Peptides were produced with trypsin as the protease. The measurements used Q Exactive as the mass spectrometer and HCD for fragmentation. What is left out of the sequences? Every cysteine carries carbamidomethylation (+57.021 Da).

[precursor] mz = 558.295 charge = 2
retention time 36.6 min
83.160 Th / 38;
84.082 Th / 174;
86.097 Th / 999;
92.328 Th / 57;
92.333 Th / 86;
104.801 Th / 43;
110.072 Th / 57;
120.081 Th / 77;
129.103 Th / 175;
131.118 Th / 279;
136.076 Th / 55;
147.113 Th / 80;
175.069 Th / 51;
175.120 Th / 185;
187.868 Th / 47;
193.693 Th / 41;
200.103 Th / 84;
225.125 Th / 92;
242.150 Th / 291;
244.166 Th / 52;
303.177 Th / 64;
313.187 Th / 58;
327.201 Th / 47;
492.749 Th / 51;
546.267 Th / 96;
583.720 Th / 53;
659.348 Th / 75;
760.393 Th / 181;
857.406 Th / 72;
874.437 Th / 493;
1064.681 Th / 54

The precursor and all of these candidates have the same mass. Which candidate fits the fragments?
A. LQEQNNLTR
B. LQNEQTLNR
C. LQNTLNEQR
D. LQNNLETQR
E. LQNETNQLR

The answer is C. Totals of matched b and y ions: 3 for A, 4 for B, 7 for C, 5 for D and 4 for E.

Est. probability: 0.99
Fragment assignments: 86.097 -> imm L/I | 874.437 -> y_7 | 242.150 -> b_2 | 175.120 -> y_1 | 760.393 -> y_6 | 546.267 -> y_4 | 225.125 -> b_2-NH3 | 659.348 -> y_5 | 857.406 -> y_7-NH3 | 303.177 -> y_2 | 492.749 -> y_8-H2O++